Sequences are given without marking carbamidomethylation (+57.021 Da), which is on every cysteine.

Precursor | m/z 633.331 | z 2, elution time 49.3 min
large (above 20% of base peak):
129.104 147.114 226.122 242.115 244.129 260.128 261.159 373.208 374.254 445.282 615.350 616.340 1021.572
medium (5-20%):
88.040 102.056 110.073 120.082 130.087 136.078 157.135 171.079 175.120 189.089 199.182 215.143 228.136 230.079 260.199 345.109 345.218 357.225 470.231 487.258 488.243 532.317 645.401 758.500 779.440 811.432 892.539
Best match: DNDYINASLIK, high
From protein: Tyrosine-protein phosphatase non-receptor type 1 (PTPN1, P18031) | Residues: 63-73 | Peptide ends: one end was not made by the enzyme | Residues whose order the peaks leave open: D1-N2, Y4-I5, N6-L9
Ions assigned: 88.040 a_1; 129.104 y_1-H2O; 130.087 y_1-NH3; 136.078 imm Y; 147.114 y_1; 230.079 b_2; 260.199 y_2; 345.109 b_3; 645.401 y_6

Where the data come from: The biological material was derived from Homo sapiens. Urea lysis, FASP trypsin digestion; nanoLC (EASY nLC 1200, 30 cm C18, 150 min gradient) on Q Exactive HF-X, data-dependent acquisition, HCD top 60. The sample: strain: HK-2; material: cells. Cleavage enzyme: trypsin. Note that fragmentation was by HCD.